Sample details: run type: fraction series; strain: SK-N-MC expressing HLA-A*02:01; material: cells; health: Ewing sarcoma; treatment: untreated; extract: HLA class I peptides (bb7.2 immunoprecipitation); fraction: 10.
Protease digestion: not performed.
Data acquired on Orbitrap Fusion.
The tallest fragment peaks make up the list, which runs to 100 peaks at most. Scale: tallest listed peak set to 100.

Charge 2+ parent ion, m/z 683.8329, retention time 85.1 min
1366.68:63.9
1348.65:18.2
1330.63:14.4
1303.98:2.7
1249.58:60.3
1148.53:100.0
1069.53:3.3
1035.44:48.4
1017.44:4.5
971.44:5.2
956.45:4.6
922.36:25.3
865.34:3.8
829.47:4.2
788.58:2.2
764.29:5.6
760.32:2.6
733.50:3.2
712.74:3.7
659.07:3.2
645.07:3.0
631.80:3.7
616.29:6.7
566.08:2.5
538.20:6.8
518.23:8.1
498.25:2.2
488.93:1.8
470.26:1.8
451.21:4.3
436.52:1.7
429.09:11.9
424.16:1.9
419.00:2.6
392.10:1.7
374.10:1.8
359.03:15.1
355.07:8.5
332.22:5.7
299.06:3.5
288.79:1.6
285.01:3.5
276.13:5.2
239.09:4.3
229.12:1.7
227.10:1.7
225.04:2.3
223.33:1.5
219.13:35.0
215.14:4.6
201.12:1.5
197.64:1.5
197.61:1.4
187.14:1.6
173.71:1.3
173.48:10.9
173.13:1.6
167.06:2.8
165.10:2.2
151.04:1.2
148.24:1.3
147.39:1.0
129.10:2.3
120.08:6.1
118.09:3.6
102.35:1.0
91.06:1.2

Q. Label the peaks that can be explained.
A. 118.09 is y1 +V, 219.13 is y2 +T, 332.22 is y3 +I, 829.47 is y8, 276.13 is b2 +FQ, 538.20 is b4 +M[+15.9949]D, 764.29 is b6 +PE, 865.34 is b7 +T, 922.36 is b8 +G, 1035.44 is b9 +L, 1148.53 is b10 +I, 1249.58 is b11 +T, 201.12 is y2-H2O, 971.44 is b9-CH4SO, 1017.44 is b9-H2O, 187.14 is int IT-CO, 215.14 is int IT, 227.10 is int PE, 498.25 is int PETGL, 120.08 is immonium F

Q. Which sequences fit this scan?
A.
1. FQM[+15.9949]DPETGLITV [99%]

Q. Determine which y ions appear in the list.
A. y1, y2, y3 and y8.

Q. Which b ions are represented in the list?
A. b2, b4, b6, b7, b8, b9, b10 and b11.

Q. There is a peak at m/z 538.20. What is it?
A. That peak, m/z 538.20, is b4: the first 4 residues (FQMD), charge 1+.